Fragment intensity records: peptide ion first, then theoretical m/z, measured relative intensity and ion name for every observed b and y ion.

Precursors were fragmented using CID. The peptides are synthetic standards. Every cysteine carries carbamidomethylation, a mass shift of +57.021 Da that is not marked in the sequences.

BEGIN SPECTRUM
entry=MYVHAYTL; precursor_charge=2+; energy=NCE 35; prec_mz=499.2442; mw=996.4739
#m/z	Relative	ion
233.1496	0.440	y2
295.1111	0.190	b2
301.6414	0.010	b5 2+
352.1923	0.020	y6 2+
383.1731	0.020	b6 2+
394.1795	0.050	b3
396.2129	0.070	y3
433.7240	0.380	y7 2+
467.2500	0.110	y4
531.2384	0.100	b4
602.2755	0.120	b5
604.3090	0.080	y5
703.3774	0.510	y6
765.3389	0.740	b6
866.3865	1.000	b7
END SPECTRUM

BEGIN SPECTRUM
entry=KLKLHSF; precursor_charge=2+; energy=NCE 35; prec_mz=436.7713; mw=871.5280
#m/z	Relative	ion
166.0863	0.090	y1
242.1863	0.284	b2
253.1183	0.224	y2
310.7158	0.104	b5 2+
354.2318	0.597	b6 2+
370.2813	0.045	b3
372.7238	0.030	y6 2+
390.1772	0.149	y3
483.3653	0.090	b4
503.2613	0.119	y4
620.4243	0.313	b5
631.3562	1.000	y5
707.4563	0.060	b6
END SPECTRUM

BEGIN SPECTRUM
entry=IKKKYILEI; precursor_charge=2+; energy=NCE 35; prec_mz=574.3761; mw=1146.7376
#m/z	Relative	ion
242.1863	0.090	b2
261.1445	0.030	y2
370.2813	0.020	b3
374.2286	0.040	y3
444.3075	0.100	b7 2+
453.7866	0.010	y7 2+
487.3126	0.020	y4
498.3762	0.040	b4
508.8288	1.000	b8 2+
517.8340	0.440	y8 2+
650.3760	0.020	y5
661.4396	0.030	b5
774.5236	0.130	b6
778.4709	0.100	y6
887.6077	0.220	b7
906.5659	0.360	y7
1016.6503	0.030	b8
1034.6609	0.020	y8
END SPECTRUM

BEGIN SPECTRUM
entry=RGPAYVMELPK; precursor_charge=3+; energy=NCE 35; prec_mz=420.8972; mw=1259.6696
#m/z	Relative	ion
147.1128	0.020	y1
214.1299	0.010	b2
243.6497	0.020	y4 2+
244.1656	0.100	y2
273.1452	0.080	b5 2+
309.1700	0.300	y5 2+
311.1826	0.010	b3
322.6794	0.590	b6 2+
357.2496	0.100	y3
358.7042	0.520	y6 2+
382.2197	0.280	b4
388.1996	0.160	b7 2+
440.2359	0.100	y7 2+
452.7209	0.120	b8 2+
475.7544	0.010	y8 2+
486.2922	0.290	y4
509.2629	0.250	b9 2+
524.2808	0.150	y9 2+
545.2831	0.930	b5
552.7916	0.020	y10 2+
557.7893	0.060	b10 2+
617.3327	1.000	y5
644.3515	0.270	b6
716.4011	0.190	y6
775.3920	0.010	b7
904.4346	0.020	b8
END SPECTRUM

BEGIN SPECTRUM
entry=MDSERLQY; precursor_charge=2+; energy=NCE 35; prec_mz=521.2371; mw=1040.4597
#m/z	Relative	ion
182.0812	0.440	y1
247.0747	0.440	b2
310.1397	0.120	y2
334.1067	0.050	b3
366.6709	0.020	b6 2+
398.2034	0.110	y6 2+
423.2238	0.070	y3
430.7002	0.970	b7 2+
455.7169	0.010	y7 2+
463.1493	0.060	b4
579.3250	0.130	y4
619.2504	0.150	b5
708.3675	0.090	y5
732.3345	0.330	b6
795.3995	0.770	y6
860.3931	1.000	b7
910.4265	0.290	y7
END SPECTRUM

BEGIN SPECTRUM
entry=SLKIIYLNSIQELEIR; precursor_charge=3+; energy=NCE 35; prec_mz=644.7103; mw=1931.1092
#m/z	Relative	ion
288.2030	0.150	y2
329.2183	0.020	b3
394.2191	0.120	y6 2+
416.2706	0.040	b7 2+
417.2456	0.270	y3
442.3024	0.030	b4
450.7611	0.100	y7 2+
473.2920	0.040	b8 2+
494.2771	0.080	y8 2+
516.8080	0.180	b9 2+
530.3297	0.230	y4
551.2986	0.200	y9 2+
555.3865	0.280	b5
573.3501	0.210	b10 2+
607.8406	0.060	y10 2+
637.3793	0.050	b11 2+
659.3723	0.300	y5
689.3723	0.180	y11 2+
701.9006	0.240	b12 2+
718.4498	0.130	b6
745.9143	0.040	y12 2+
758.4427	0.180	b13 2+
787.4308	1.000	y6
802.4564	0.020	y13 2+
822.9640	0.220	b14 2+
831.5339	0.150	b7
866.5038	0.050	y14 2+
879.5060	0.190	b15 2+
900.5149	0.100	y7
945.5768	0.080	b8
987.5469	0.070	y8
1032.6088	0.120	b9
1101.5898	0.050	y9
1145.6929	0.090	b10
END SPECTRUM

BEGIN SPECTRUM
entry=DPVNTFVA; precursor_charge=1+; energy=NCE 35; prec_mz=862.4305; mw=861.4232
#m/z	Relative	ion
426.1983	0.020	b4
527.2460	0.050	b5
551.2824	0.020	y5
674.3144	0.450	b6
747.4036	0.030	y7
773.3828	1.000	b7
END SPECTRUM

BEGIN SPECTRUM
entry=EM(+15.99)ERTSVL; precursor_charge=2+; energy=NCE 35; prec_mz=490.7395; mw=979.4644
#m/z	Relative	ion
231.1703	0.294	y2
277.0853	0.059	b2
318.2024	0.039	y3
352.7005	0.059	y6 2+
375.6580	0.078	b6 2+
406.1279	0.020	b3
419.2500	0.078	y4
425.1922	1.000	b7 2+
426.2182	0.059	y7 2+
562.2290	0.059	b4
575.3511	0.098	y5
663.2767	0.039	b5
704.3937	0.157	y6
750.3087	0.157	b6
849.3771	0.294	b7
END SPECTRUM

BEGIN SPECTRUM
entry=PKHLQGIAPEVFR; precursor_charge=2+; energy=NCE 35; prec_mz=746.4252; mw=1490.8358
#m/z	Relative	ion
226.1550	0.080	b2
322.1874	0.040	y2
331.1927	0.010	b6 2+
363.2139	0.040	b3
387.7347	0.010	b7 2+
416.2398	0.020	y7 2+
421.2558	0.090	y3
444.7505	0.020	y8 2+
471.7796	0.020	b9 2+
476.2980	0.160	b4
536.3009	0.020	b10 2+
550.2984	0.030	y4
565.3218	0.030	y10 2+
585.8351	0.030	b11 2+
604.3566	0.150	b5
633.8513	1.000	y11 2+
647.3511	0.410	y5
659.3693	0.050	b12 2+
661.3780	0.080	b6
697.8988	0.110	y12 2+
718.3882	0.460	y6
774.4621	0.220	b7
831.4723	0.090	y7
845.4992	0.240	b8
888.4938	0.520	y8
942.5519	0.010	b9
1016.5524	0.520	y9
1071.5946	0.060	b10
1129.6365	0.290	y10
1170.6630	0.020	b11
1266.6953	0.190	y11
1317.7313	0.040	b12
END SPECTRUM